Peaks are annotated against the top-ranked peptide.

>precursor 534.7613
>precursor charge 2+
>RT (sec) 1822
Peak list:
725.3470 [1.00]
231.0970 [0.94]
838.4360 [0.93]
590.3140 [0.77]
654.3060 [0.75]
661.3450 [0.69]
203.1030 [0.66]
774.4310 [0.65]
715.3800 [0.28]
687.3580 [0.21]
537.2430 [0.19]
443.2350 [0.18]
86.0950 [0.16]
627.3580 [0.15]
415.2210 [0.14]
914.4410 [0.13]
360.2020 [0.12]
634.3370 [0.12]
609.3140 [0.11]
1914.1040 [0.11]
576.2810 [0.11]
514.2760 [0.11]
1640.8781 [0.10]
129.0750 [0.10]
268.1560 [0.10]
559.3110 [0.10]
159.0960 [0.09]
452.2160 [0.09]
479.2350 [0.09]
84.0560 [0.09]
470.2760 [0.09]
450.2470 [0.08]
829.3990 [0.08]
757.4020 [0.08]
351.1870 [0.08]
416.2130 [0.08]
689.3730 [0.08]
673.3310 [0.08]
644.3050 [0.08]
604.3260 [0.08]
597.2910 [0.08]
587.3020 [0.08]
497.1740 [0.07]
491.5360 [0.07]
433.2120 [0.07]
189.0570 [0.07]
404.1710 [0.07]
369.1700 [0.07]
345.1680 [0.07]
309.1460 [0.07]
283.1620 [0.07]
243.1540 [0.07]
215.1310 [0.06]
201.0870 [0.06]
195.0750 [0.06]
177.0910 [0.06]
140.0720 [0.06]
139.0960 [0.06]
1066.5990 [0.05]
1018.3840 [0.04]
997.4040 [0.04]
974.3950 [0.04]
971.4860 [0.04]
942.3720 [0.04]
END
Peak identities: 450.25 [y(3)], 597.29 [y(4)], 654.31 [y(5)], 725.35 [y(6)], 838.44 [y(7)], 231.10 [b(2)], 415.22 [b(4)], 452.22 [b(8)^2], 433.21 [y(3)-17], 661.35 [y(6)-64], 774.43 [y(7)-64], 203.10 [a(2)], 86.10 [imm(L/I)]
Top candidate: TEIAGM(ox)QRF
Conf.: 0.99
PTMs: oxidation on M6; Formula: C45H73N13O15S; Calculated monoisotopic mass: 1067.5070 Da; Precursor mass error: +1.0 ppm; Share of listed intensity explained: 54%; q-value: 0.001; Protein match: Intermembrane lipid transfer protein VPS13B (VPS13B, Q7Z7G8); Protein's organism: Homo sapiens; Measured neutral mass: 1067.508 Da; Residues the ladder does not order: T1-E2, Q7-R8

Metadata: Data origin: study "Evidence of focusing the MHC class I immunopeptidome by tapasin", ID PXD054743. This sample is of Homo sapiens origin. The sample: strain: LCL 721.220; material: B-lymphoblast cell line; genotype: HLA-B*44:02 with tapasin; extract: MHC class I immunoaffinity purified peptides, acid eluted; fraction: 6. Enzyme field: none; sample not digested. Data were collected on TripleTOF 5600.